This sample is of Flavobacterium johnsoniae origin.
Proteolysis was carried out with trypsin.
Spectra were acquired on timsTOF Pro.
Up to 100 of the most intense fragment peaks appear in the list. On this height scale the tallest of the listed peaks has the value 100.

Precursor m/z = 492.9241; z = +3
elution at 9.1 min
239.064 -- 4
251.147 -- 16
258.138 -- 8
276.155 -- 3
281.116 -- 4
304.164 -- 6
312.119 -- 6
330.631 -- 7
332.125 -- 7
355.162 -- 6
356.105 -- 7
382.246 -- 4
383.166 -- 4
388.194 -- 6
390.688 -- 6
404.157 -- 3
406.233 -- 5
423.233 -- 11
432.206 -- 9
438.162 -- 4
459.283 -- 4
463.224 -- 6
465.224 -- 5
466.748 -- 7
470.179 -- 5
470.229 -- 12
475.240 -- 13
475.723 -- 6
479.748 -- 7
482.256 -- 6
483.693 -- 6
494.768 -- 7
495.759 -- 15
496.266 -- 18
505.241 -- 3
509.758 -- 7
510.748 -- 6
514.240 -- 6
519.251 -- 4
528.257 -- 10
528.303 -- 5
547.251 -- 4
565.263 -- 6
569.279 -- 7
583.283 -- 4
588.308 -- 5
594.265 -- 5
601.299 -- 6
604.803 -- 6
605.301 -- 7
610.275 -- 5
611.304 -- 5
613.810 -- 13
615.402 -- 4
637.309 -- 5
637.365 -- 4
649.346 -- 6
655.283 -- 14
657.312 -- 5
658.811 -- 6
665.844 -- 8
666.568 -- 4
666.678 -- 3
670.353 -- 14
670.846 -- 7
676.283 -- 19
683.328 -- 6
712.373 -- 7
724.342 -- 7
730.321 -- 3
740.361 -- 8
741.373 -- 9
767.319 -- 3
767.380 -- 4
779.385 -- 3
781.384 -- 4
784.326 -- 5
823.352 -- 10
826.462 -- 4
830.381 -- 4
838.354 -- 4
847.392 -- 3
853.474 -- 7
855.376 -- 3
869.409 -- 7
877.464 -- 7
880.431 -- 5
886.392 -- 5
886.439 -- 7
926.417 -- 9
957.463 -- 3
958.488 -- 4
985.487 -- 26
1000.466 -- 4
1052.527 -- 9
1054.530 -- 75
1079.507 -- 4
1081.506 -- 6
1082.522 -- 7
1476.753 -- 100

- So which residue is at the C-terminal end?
  It is lysine (K).

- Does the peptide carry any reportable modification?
  None to report.

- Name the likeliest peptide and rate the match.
  HLATPAERNPNEK
Chance of being right: 0.99

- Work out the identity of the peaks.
  251.147 → b2
276.155 → y2
423.233 → b4
470.229 → y4-NH3
495.759 → b9(2+)
496.266 → b9(2+) M+1
519.251 → y9-NH3(2+)
569.279 → y10-H2O(2+)
583.283 → y5-H2O
601.299 → y5
604.803 → y11-H2O(2+)
605.301 → y11-NH3(2+)
613.810 → y11(2+)
657.312 → b12-NH3(2+)
670.353 → y12(2+)
740.361 → y6-NH3
869.409 → y7-NH3
886.439 → y7
957.463 → y8
1054.530 → y9
1476.753 → parent

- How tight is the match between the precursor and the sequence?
  We calculate m/z 492.9233, so the error is +1.6 ppm.

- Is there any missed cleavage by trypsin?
  No cut occurred after R8, so the count is 1.

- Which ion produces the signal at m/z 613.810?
  m/z 613.810 is identified as y11(2+), representing the last 11 residues (ATPAERNPNEK), charge 2+.